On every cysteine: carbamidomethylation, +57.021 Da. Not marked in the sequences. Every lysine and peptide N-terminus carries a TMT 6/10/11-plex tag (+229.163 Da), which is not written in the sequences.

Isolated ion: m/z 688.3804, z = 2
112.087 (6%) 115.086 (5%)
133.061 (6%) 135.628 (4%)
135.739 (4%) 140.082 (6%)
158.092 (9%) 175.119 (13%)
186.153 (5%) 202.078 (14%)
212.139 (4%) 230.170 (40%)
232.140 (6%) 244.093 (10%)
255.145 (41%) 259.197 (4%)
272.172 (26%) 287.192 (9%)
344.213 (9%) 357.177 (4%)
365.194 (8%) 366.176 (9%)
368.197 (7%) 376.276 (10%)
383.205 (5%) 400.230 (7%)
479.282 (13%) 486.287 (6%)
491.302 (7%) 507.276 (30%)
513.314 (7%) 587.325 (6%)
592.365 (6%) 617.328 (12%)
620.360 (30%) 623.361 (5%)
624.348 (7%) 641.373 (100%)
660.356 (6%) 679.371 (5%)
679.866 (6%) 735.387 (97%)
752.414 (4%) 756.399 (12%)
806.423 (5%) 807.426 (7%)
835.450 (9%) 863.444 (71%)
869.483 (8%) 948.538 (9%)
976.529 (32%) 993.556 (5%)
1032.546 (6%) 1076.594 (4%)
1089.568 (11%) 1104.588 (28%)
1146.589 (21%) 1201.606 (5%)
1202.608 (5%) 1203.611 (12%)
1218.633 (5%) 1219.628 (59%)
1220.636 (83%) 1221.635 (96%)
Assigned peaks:
112.087,immonium R-NH3
158.092,y1-NH3
175.119,y1
230.170,tag ion
244.093,DQ internal
255.145,y2-NH3
259.197,a1
272.172,y2
287.192,b1
344.213,b2
357.177,IDQ internal
383.205,y3-NH3
400.230,y3
479.282,a3
507.276,b3
513.314,y4
592.365,a4
620.360,b4
624.348,y5-NH3
641.373,y5
679.371,precursor-H2O²⁺
679.866,precursor-NH3²⁺
735.387,b5
756.399,y6
835.450,a6
863.444,b6
869.483,y7
948.538,a7
976.529,b7
1032.546,y8
1076.594,a8
1089.568,y9
1104.588,b8
Best hit: GGYIDQIQPR
P(correct): 99%
Modified residues: only the fixed ones | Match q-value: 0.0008 | Order not shown by the fragments: none

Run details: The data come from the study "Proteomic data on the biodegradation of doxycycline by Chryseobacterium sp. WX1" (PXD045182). The sample is from Chryseobacterium sp. P567. Recorded for this sample: strain: WX1; material: cells; time: 24 h; medium: doxycycline degradation medium. Enzyme used for proteolysis: trypsin. Instrument: Orbitrap Exploris 480 (fragmentation by HCD).